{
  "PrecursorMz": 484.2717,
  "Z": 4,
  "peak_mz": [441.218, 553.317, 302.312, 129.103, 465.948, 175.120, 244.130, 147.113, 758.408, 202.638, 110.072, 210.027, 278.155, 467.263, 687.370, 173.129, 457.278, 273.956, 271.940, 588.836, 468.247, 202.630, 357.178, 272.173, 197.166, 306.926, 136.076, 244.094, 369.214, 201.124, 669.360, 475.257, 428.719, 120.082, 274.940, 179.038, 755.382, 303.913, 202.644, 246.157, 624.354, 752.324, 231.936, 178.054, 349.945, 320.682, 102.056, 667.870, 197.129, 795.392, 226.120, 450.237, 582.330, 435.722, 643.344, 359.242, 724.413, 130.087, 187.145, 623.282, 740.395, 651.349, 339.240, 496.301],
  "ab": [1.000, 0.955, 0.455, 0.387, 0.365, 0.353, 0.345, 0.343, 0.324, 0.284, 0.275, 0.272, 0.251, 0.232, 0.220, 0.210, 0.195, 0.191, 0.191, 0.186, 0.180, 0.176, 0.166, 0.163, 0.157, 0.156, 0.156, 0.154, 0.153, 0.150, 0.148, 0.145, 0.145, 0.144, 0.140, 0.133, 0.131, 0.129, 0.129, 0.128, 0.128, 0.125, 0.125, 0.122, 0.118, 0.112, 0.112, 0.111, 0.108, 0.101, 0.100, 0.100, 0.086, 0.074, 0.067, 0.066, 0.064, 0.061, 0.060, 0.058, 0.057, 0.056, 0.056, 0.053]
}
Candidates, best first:
- KPLSSSSAAPQRPITTHR - 0.90
Modifications: none; Molecular formula: C82H140N28O26; Precursor mass error: +4.3 ppm; Matched intensity: 26%; Cleavages seen: 7 of 17; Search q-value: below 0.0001; Organism: Bos taurus
Assigned peaks: 110.072 is Imm-H, 175.120 is y1, 339.240 is b3, 369.214 is y9^3, 553.317 is y9^2, 582.330 is b6-H2O, 588.836 is y10^2, 624.354 is y11^2, 667.870 is y12^2, 669.360 is b7-H2O, 687.370 is b7, 724.413 is y6, 740.395 is b8-H2O, 758.408 is b8

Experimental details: Source species: Bos taurus. Pooled oocytes lysed in 8 M urea, reduced, alkylated, trypsin digested, desalted on Oasis HLB; nanoAcquity UPLC with a T3 HSS C18 column and a 155 min gradient; Q Exactive HF, DDA Top20. The sample: material: in vitro matured oocytes (pool of 200). Digestion protease: trypsin.